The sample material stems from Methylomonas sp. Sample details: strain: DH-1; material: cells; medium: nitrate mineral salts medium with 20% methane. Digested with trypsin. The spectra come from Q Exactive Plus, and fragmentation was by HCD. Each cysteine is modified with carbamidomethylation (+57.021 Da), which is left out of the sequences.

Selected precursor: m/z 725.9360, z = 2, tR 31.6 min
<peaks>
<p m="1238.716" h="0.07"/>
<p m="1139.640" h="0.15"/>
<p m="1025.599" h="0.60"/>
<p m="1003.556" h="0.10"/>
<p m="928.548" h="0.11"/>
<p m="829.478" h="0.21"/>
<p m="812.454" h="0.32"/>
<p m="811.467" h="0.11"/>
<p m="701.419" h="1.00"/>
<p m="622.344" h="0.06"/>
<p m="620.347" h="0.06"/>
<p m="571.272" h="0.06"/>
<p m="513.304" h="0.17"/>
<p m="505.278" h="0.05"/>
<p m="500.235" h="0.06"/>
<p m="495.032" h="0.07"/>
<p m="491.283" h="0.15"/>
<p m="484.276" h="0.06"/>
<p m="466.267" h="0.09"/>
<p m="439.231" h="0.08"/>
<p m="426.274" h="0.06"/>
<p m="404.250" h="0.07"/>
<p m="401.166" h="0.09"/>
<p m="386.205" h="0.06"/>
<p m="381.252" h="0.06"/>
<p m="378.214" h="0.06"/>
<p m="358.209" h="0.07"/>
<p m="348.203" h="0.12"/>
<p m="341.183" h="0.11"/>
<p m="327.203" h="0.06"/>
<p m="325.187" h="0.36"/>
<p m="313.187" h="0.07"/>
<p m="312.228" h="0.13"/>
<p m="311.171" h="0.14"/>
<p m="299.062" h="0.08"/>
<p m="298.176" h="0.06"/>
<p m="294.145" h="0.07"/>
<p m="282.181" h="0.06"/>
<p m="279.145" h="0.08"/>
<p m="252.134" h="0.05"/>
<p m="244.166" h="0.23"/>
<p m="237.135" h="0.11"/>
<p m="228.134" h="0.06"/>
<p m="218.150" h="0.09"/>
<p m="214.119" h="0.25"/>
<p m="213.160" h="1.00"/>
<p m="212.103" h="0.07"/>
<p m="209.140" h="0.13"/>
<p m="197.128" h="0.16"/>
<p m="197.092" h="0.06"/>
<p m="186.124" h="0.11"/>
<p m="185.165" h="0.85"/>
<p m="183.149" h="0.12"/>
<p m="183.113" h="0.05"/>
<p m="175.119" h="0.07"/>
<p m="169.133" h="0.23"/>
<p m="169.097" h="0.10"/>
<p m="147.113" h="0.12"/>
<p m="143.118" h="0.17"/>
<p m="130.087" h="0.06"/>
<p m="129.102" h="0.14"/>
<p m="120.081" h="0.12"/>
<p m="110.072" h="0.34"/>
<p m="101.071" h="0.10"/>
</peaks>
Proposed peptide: LVVNPVQPLSSVAK 0.99
Modified residues: none
Calculated monoisotopic mass: 1449.8555 Da
Precursor error: +1.3 ppm
Intensity explained: 70%
Backbone bonds with an ion: 10 of 13
Order not fixed by the main ion series: L1-V2, P8-L9, S11-V12
Matched peaks:
b2	213.160
y7	701.419
a2	185.165
y10	1025.599
PVQ internal	325.187
y8-NH3	812.454
VN internal	214.119
PV-CO internal	169.133
y8	829.478
y10^2	513.304
PV internal	197.128
y11	1139.640
y5	491.283
VNP internal	311.171
y1-H2O	129.102
b3	312.228
y1	147.113
y9	928.548
y8-H2O	811.467
VN-CO internal	186.124
Imm-Q	101.071
y2	218.150
NPVQ internal	439.231
VVN internal	313.187
y12	1238.716
y4	404.250
NP internal	212.103
VQ internal	228.134
PLSSV internal	484.276
y1-NH3	130.087
b4	426.274
PLS internal	298.176